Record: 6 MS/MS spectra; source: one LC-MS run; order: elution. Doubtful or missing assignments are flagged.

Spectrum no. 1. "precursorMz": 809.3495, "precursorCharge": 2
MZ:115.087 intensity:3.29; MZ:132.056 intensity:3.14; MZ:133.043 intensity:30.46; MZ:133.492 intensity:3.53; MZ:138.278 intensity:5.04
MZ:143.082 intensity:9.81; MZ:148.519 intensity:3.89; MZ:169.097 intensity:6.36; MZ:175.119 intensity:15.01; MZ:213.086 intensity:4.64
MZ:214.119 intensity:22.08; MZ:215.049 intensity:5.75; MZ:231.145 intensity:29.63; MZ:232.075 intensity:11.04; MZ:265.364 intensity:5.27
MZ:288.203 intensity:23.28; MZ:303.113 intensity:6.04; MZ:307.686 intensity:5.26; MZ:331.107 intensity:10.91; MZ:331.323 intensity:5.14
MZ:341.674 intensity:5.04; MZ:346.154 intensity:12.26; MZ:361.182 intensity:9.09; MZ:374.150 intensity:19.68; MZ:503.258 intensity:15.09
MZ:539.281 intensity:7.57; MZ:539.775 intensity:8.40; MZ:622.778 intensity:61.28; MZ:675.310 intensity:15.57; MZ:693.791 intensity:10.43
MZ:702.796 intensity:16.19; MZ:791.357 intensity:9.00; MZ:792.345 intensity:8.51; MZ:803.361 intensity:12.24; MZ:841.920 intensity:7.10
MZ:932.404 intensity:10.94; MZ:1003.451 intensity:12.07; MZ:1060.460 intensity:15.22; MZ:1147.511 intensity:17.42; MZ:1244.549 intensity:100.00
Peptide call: AAAC[+57.0215]PSGAEQGDAAGER [0.99]
PTMs: carbamidomethylation on C4
Chemical formula: C62H100N22O27S
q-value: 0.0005
Protein: Neuronal pentraxin receptor (Nptxr, Q99J85)
Location: 99-115
Assigned peaks:
MZ:115.087 intensity:3.29 label:a2; MZ:132.056 intensity:3.14 label:?; MZ:133.043 intensity:30.46 label:imm C(cam); MZ:133.492 intensity:3.53 label:?; MZ:138.278 intensity:5.04 label:?
MZ:143.082 intensity:9.81 label:b2; MZ:148.519 intensity:3.89 label:?; MZ:169.097 intensity:6.36 label:?; MZ:175.119 intensity:15.01 label:y1; MZ:213.086 intensity:4.64 label:?
MZ:214.119 intensity:22.08 label:b3; MZ:215.049 intensity:5.75 label:?; MZ:231.145 intensity:29.63 label:?; MZ:232.075 intensity:11.04 label:int. AC[+57.0215]; MZ:265.364 intensity:5.27 label:?
MZ:288.203 intensity:23.28 label:?; MZ:303.113 intensity:6.04 label:int. AAC[+57.0215]; MZ:307.686 intensity:5.26 label:?; MZ:331.107 intensity:10.91 label:?; MZ:331.323 intensity:5.14 label:?
MZ:341.674 intensity:5.04 label:?; MZ:346.154 intensity:12.26 label:a4; MZ:361.182 intensity:9.09 label:y3; MZ:374.150 intensity:19.68 label:b4; MZ:503.258 intensity:15.09 label:y5
MZ:539.281 intensity:7.57 label:?; MZ:539.775 intensity:8.40 label:?; MZ:622.778 intensity:61.28 label:y13^2; MZ:675.310 intensity:15.57 label:y7; MZ:693.791 intensity:10.43 label:y14-H2O^2
MZ:702.796 intensity:16.19 label:y14^2; MZ:791.357 intensity:9.00 label:?; MZ:792.345 intensity:8.51 label:?; MZ:803.361 intensity:12.24 label:y8; MZ:841.920 intensity:7.10 label:?
MZ:932.404 intensity:10.94 label:y9; MZ:1003.451 intensity:12.07 label:y10; MZ:1060.460 intensity:15.22 label:y11; MZ:1147.511 intensity:17.42 label:y12; MZ:1244.549 intensity:100.00 label:y13

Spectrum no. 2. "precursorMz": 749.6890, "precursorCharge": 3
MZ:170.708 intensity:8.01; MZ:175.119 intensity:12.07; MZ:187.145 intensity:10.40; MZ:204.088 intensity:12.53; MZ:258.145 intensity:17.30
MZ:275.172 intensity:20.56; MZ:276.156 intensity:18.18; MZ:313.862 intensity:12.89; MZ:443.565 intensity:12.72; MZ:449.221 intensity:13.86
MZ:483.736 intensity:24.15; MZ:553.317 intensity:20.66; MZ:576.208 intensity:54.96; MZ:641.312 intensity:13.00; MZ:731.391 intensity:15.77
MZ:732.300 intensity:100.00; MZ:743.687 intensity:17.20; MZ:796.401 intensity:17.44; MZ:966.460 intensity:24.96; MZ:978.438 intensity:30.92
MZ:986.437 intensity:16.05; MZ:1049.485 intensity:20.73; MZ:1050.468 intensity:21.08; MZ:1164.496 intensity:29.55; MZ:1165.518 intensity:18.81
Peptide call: RPEAVQN[+0.9840]TSVDASEDQKDEK [0.65]; alternatively RPEAVQ[+0.9840]NTSVDASEDQKDEK [0.25]; alternatively something else [0.10]
Localization is not certain.
Assigned peaks (best match):
MZ:170.708 intensity:8.01 label:?; MZ:175.119 intensity:12.07 label:?; MZ:187.145 intensity:10.40 label:?; MZ:204.088 intensity:12.53 label:?; MZ:258.145 intensity:17.30 label:y2-H2O
MZ:275.172 intensity:20.56 label:?; MZ:276.156 intensity:18.18 label:y2; MZ:313.862 intensity:12.89 label:?; MZ:443.565 intensity:12.72 label:?; MZ:449.221 intensity:13.86 label:b8^2
MZ:483.736 intensity:24.15 label:b9-H2O^2; MZ:553.317 intensity:20.66 label:b5; MZ:576.208 intensity:54.96 label:?; MZ:641.312 intensity:13.00 label:?; MZ:731.391 intensity:15.77 label:?
MZ:732.300 intensity:100.00 label:?; MZ:743.687 intensity:17.20 label:precursor-H2O^3; MZ:796.401 intensity:17.44 label:b7; MZ:966.460 intensity:24.96 label:b9-H2O; MZ:978.438 intensity:30.92 label:y8
MZ:986.437 intensity:16.05 label:b18^2; MZ:1049.485 intensity:20.73 label:y9; MZ:1050.468 intensity:21.08 label:?; MZ:1164.496 intensity:29.55 label:y10; MZ:1165.518 intensity:18.81 label:?

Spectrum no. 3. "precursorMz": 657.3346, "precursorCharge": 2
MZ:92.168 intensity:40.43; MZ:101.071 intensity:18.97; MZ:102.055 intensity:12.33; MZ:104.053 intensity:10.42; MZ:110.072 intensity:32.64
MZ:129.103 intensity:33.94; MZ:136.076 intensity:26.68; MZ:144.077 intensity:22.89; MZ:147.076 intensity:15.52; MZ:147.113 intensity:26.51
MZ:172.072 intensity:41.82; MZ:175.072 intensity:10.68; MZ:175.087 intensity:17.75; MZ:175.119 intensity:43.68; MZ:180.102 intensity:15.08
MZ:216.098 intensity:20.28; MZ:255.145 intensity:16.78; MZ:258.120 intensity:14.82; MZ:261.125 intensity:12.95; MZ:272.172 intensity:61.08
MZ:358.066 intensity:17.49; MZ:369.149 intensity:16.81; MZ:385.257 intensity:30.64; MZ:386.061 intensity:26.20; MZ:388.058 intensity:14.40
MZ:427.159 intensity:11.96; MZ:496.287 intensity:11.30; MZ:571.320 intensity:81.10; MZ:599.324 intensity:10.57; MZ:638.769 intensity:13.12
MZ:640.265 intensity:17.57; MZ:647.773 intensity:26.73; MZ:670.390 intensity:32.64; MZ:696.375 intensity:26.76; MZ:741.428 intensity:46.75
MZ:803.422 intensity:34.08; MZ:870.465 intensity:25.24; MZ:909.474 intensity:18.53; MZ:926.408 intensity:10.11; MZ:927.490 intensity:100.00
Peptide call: [+57.0215]-GGSQGEAVGELPR [0.70]; alternatively something else [0.30]
Assigned peaks:
MZ:92.168 intensity:40.43 label:?; MZ:101.071 intensity:18.97 label:imm Q; MZ:102.055 intensity:12.33 label:imm E; MZ:104.053 intensity:10.42 label:?; MZ:110.072 intensity:32.64 label:?
MZ:129.103 intensity:33.94 label:?; MZ:136.076 intensity:26.68 label:?; MZ:144.077 intensity:22.89 label:a2; MZ:147.076 intensity:15.52 label:?; MZ:147.113 intensity:26.51 label:?
MZ:172.072 intensity:41.82 label:b2; MZ:175.072 intensity:10.68 label:?; MZ:175.087 intensity:17.75 label:?; MZ:175.119 intensity:43.68 label:y1; MZ:180.102 intensity:15.08 label:?
MZ:216.098 intensity:20.28 label:int. SQ; MZ:255.145 intensity:16.78 label:y2-NH3; MZ:258.120 intensity:14.82 label:?; MZ:261.125 intensity:12.95 label:?; MZ:272.172 intensity:61.08 label:y2
MZ:358.066 intensity:17.49 label:?; MZ:369.149 intensity:16.81 label:b4-H2O; MZ:385.257 intensity:30.64 label:y3; MZ:386.061 intensity:26.20 label:?; MZ:388.058 intensity:14.40 label:?
MZ:427.159 intensity:11.96 label:b5-NH3; MZ:496.287 intensity:11.30 label:y4-H2O; MZ:571.320 intensity:81.10 label:y5; MZ:599.324 intensity:10.57 label:?; MZ:638.769 intensity:13.12 label:?
MZ:640.265 intensity:17.57 label:?; MZ:647.773 intensity:26.73 label:?; MZ:670.390 intensity:32.64 label:y6; MZ:696.375 intensity:26.76 label:?; MZ:741.428 intensity:46.75 label:y7
MZ:803.422 intensity:34.08 label:?; MZ:870.465 intensity:25.24 label:y8; MZ:909.474 intensity:18.53 label:y9-H2O; MZ:926.408 intensity:10.11 label:?; MZ:927.490 intensity:100.00 label:y9

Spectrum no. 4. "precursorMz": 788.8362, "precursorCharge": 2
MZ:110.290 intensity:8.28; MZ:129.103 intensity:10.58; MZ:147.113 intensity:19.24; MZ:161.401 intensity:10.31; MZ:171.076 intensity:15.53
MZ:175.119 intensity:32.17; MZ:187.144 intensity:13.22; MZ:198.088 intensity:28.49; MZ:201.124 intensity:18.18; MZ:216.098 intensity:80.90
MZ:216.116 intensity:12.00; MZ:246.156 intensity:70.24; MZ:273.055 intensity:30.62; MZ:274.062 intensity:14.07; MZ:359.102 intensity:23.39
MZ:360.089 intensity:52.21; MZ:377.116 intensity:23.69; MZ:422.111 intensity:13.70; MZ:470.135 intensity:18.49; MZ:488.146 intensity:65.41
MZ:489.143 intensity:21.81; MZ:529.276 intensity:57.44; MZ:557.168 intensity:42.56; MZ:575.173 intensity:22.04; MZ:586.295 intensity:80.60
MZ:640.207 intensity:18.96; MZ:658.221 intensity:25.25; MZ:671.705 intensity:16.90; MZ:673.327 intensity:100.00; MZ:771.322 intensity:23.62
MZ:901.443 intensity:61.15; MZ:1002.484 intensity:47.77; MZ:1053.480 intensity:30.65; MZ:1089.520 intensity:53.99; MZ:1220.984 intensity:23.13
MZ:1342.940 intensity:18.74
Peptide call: C[+39.9949]ESQSTLDSGPGEAR [0.75]; alternatively something else [0.25]
Assigned peaks:
MZ:110.290 intensity:8.28 label:?; MZ:129.103 intensity:10.58 label:?; MZ:147.113 intensity:19.24 label:?; MZ:161.401 intensity:10.31 label:?; MZ:171.076 intensity:15.53 label:?
MZ:175.119 intensity:32.17 label:y1; MZ:187.144 intensity:13.22 label:?; MZ:198.088 intensity:28.49 label:int. SQ-H2O; MZ:201.124 intensity:18.18 label:?; MZ:216.098 intensity:80.90 label:int. SQ
MZ:216.116 intensity:12.00 label:?; MZ:246.156 intensity:70.24 label:y2; MZ:273.055 intensity:30.62 label:b2; MZ:274.062 intensity:14.07 label:?; MZ:359.102 intensity:23.39 label:?
MZ:360.089 intensity:52.21 label:b3; MZ:377.116 intensity:23.69 label:?; MZ:422.111 intensity:13.70 label:?; MZ:470.135 intensity:18.49 label:b4-H2O; MZ:488.146 intensity:65.41 label:b4
MZ:489.143 intensity:21.81 label:?; MZ:529.276 intensity:57.44 label:y5; MZ:557.168 intensity:42.56 label:b5-H2O; MZ:575.173 intensity:22.04 label:b5; MZ:586.295 intensity:80.60 label:y6
MZ:640.207 intensity:18.96 label:?; MZ:658.221 intensity:25.25 label:b6-H2O; MZ:671.705 intensity:16.90 label:?; MZ:673.327 intensity:100.00 label:y7; MZ:771.322 intensity:23.62 label:y8-NH3
MZ:901.443 intensity:61.15 label:y9; MZ:1002.484 intensity:47.77 label:y10; MZ:1053.480 intensity:30.65 label:?; MZ:1089.520 intensity:53.99 label:y11; MZ:1220.984 intensity:23.13 label:?
MZ:1342.940 intensity:18.74 label:?

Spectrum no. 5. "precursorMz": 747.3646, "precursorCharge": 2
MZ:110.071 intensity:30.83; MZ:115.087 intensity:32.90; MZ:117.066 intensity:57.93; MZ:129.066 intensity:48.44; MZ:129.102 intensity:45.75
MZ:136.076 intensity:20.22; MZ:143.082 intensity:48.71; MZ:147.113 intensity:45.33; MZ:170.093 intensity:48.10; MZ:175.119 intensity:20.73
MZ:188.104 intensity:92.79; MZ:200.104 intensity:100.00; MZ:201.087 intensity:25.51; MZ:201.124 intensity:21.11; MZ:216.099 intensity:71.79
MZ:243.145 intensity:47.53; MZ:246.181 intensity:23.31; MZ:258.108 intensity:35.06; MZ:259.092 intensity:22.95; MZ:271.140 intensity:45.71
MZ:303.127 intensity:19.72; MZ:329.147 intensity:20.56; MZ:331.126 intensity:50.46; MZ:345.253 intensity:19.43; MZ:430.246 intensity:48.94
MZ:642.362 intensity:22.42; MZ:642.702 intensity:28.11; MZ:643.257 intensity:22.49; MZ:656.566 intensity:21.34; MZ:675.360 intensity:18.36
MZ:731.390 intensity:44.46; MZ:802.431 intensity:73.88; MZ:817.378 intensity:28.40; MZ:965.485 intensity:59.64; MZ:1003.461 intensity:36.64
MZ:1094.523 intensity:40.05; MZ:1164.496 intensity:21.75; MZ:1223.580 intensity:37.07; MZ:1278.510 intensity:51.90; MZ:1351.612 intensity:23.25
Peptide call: AAGAEEYAQ[+0.9840]QEVVK [0.55]; alternatively AAGAEEYAQQ[+0.9840]EVVK [0.45]
Localization is not certain.
Protein: 2',3'-cyclic-nucleotide 3'-phosphodiesterase (Cnp, P16330)
Location: 261-274
Assigned peaks (best match):
MZ:110.071 intensity:30.83 label:?; MZ:115.087 intensity:32.90 label:a2; MZ:117.066 intensity:57.93 label:?; MZ:129.066 intensity:48.44 label:?; MZ:129.102 intensity:45.75 label:y1-H2O
MZ:136.076 intensity:20.22 label:imm Y; MZ:143.082 intensity:48.71 label:b2; MZ:147.113 intensity:45.33 label:y1; MZ:170.093 intensity:48.10 label:?; MZ:175.119 intensity:20.73 label:?
MZ:188.104 intensity:92.79 label:?; MZ:200.104 intensity:100.00 label:b3; MZ:201.087 intensity:25.51 label:?; MZ:201.124 intensity:21.11 label:?; MZ:216.099 intensity:71.79 label:?
MZ:243.145 intensity:47.53 label:a4; MZ:246.181 intensity:23.31 label:y2; MZ:258.108 intensity:35.06 label:int. GAE; MZ:259.092 intensity:22.95 label:?; MZ:271.140 intensity:45.71 label:b4
MZ:303.127 intensity:19.72 label:?; MZ:329.147 intensity:20.56 label:int. AQ[+0.9840]Q; MZ:331.126 intensity:50.46 label:?; MZ:345.253 intensity:19.43 label:y3; MZ:430.246 intensity:48.94 label:?
MZ:642.362 intensity:22.42 label:?; MZ:642.702 intensity:28.11 label:?; MZ:643.257 intensity:22.49 label:?; MZ:656.566 intensity:21.34 label:?; MZ:675.360 intensity:18.36 label:?
MZ:731.390 intensity:44.46 label:y6; MZ:802.431 intensity:73.88 label:y7; MZ:817.378 intensity:28.40 label:?; MZ:965.485 intensity:59.64 label:y8; MZ:1003.461 intensity:36.64 label:?
MZ:1094.523 intensity:40.05 label:y9; MZ:1164.496 intensity:21.75 label:?; MZ:1223.580 intensity:37.07 label:y10; MZ:1278.510 intensity:51.90 label:?; MZ:1351.612 intensity:23.25 label:?

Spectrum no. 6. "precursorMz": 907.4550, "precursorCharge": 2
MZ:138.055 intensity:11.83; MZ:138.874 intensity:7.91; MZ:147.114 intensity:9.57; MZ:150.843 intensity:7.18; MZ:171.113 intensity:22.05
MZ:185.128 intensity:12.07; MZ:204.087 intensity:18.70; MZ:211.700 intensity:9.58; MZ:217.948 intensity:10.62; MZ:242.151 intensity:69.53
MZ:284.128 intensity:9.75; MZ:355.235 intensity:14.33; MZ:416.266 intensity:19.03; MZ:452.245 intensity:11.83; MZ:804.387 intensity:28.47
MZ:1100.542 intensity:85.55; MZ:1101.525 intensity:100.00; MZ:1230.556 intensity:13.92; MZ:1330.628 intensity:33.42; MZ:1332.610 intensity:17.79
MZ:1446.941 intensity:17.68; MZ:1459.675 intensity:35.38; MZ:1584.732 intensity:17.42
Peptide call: AVAIETQPAQ[+0.9840]GESDAVAR [0.50]; alternatively AVAIETQ[+0.9840]PAQGESDAVAR [0.35]; alternatively something else [0.15]
Localization is not certain.
Protein: Microtubule-associated protein 6 (Map6, Q7TSJ2)
Location: 60-77
Assigned peaks (best match):
MZ:138.055 intensity:11.83 label:?; MZ:138.874 intensity:7.91 label:?; MZ:147.114 intensity:9.57 label:?; MZ:150.843 intensity:7.18 label:?; MZ:171.113 intensity:22.05 label:b2
MZ:185.128 intensity:12.07 label:int. AI; MZ:204.087 intensity:18.70 label:?; MZ:211.700 intensity:9.58 label:?; MZ:217.948 intensity:10.62 label:?; MZ:242.151 intensity:69.53 label:b3
MZ:284.128 intensity:9.75 label:?; MZ:355.235 intensity:14.33 label:b4; MZ:416.266 intensity:19.03 label:y4; MZ:452.245 intensity:11.83 label:?; MZ:804.387 intensity:28.47 label:y8
MZ:1100.542 intensity:85.55 label:?; MZ:1101.525 intensity:100.00 label:y11; MZ:1230.556 intensity:13.92 label:?; MZ:1330.628 intensity:33.42 label:y13; MZ:1332.610 intensity:17.79 label:?
MZ:1446.941 intensity:17.68 label:?; MZ:1459.675 intensity:35.38 label:y14; MZ:1584.732 intensity:17.42 label:?

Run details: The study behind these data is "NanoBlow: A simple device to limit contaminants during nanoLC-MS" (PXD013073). Species sampled: Mus musculus. The study tests a simple gas-curtain device (NanoBlow) that keeps contaminant ions out of the mass spectrometer inlet during nanoLC-MS. A mouse brain tryptic digest was injected repeatedly at two peptide loads to follow contaminant build-up and peptide identifications over many injections. Whole mouse brain lysed in SDC, reduced/alkylated, trypsin digested, HLB-SPE cleanup; Easy-nLC 1000 with 7 cm C18-AQ column, 12 or 120 min gradients, Q Exactive positive mode, top-15 DDA HCD. Conditions of this sample: material: brain tryptic digest; dose: 100 ng peptide injected. Digestion enzyme: trypsin. Measured on Q Exactive (HCD).